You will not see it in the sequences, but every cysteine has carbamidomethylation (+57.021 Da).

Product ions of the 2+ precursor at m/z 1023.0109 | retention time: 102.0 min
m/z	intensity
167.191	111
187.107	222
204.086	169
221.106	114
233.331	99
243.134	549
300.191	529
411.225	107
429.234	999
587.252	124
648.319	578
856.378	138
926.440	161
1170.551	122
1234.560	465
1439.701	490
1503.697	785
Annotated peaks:
b2: 187.107
int IE: 243.134
b3: 300.191
b4-H2O: 411.225
b4: 429.234
int PM[Oxidation]ENV: 587.252
y6: 648.319
y11: 1234.560
y14-CH4SO: 1439.701
y14: 1503.697
Peptide call: SVIEIPTAPM[Oxidation]ENVPSTESK
Match confidence: 0.90
Monoisotopic mass: 2044.0034 Da; Intensity explained: 84%; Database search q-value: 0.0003; Observed mass: 2044.007 Da; Order not fixed by the main ion series: S1-V2, P6-A8, P9-V13, P14-K19

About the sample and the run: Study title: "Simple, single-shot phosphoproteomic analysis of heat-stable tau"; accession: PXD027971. Species in the dataset: Macaca mulatta and Rattus norvegicus. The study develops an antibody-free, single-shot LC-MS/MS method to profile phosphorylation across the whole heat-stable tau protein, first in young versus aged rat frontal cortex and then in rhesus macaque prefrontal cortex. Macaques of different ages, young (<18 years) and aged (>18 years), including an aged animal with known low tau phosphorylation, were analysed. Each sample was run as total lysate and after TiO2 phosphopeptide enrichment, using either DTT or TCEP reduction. Sample conditions: material: dorsolateral prefrontal cortex; time: 7 years of age; age group: young; extract: heat-stable fraction, total lysate (unenriched). Proteins were proteolysed with trypsin. Spectrometer: Q Exactive.